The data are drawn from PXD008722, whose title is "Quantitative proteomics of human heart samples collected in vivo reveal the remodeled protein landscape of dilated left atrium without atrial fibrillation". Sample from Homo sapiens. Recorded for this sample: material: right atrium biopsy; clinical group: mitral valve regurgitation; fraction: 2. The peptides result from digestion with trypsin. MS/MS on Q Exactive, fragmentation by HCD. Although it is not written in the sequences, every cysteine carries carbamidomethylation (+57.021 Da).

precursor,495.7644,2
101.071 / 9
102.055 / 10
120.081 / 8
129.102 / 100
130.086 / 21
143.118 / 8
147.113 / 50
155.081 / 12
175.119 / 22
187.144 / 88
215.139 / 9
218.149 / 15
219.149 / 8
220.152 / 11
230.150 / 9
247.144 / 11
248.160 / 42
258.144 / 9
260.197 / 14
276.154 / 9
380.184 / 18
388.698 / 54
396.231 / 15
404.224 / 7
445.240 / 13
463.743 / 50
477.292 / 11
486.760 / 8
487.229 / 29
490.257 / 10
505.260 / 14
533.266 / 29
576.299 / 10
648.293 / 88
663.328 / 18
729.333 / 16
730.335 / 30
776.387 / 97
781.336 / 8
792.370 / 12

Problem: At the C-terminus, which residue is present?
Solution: R, that is, arginine.

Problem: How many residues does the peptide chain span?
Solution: It has 8 residues.

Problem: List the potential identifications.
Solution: TLKDEQTR
Reliability: 99%

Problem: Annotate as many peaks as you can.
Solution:
101.071 imm. Q
102.055 imm. E
175.119 y1
187.144 a2
215.139 b2
380.184 y6-NH3++
388.698 y6++
404.224 y3
445.240 y7++
486.760 p-H2O++
533.266 y4
648.293 y5
776.387 y6
Probably mixed in: QAESASEAAK [z=2] - y1 147.113, y2 218.149, y5 505.260, y6 576.299, y7 663.328, y8 792.370